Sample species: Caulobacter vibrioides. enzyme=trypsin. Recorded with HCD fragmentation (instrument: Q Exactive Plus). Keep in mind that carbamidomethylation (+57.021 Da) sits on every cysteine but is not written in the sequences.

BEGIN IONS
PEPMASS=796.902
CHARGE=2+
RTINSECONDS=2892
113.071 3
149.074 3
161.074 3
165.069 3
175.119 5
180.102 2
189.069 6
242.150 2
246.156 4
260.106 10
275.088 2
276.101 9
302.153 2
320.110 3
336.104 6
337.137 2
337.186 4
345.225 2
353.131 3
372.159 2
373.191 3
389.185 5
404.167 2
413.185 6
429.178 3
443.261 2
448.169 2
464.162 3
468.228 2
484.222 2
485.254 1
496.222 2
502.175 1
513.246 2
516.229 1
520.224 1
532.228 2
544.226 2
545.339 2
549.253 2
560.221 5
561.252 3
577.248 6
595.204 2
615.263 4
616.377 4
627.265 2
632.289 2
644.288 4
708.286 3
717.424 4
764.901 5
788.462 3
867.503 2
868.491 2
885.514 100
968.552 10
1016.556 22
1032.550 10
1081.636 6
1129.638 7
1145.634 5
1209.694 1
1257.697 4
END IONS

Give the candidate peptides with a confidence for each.
  GMM(ox)QLMPATASLVAR (confidence 95%)

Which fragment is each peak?
* 161.07 = a2+
* 175.12 = y1+
* 189.07 = b2+
* 242.15 = QL internal
* 246.16 = y2+
* 276.10 = M(ox)Q internal
* 336.10 = b3+
* 345.23 = y3+
* 373.19 = QLM internal
* 389.19 = M(ox)QL internal
* 443.26 = y9++
* 464.16 = b4+
* 513.25 = b5-CH4SO+
* 520.22 = MM(ox)QL internal
* 545.34 = y5+
* 549.25 = a5+
* 560.22 = b5-NH3+
* 577.25 = b5+
* 616.38 = y6+
* 644.29 = b6-CH4SO+
* 708.29 = b6+
* 717.42 = y7+
* 764.90 = p-CH4SO++
* 788.46 = y8+
* 867.50 = y9-H2O+
* 868.49 = y9-NH3+
* 885.51 = y9+
* 1016.56 = y10+
* 1129.64 = y11+
* 1257.70 = y12+

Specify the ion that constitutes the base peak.
m/z 885.514 is assigned as y9+, that is, the last 9 residues (PATASLVAR), charge 1+.

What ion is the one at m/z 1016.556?
m/z 1016.556 is assigned as y10+, that is, the last 10 residues (MPATASLVAR), charge 1+.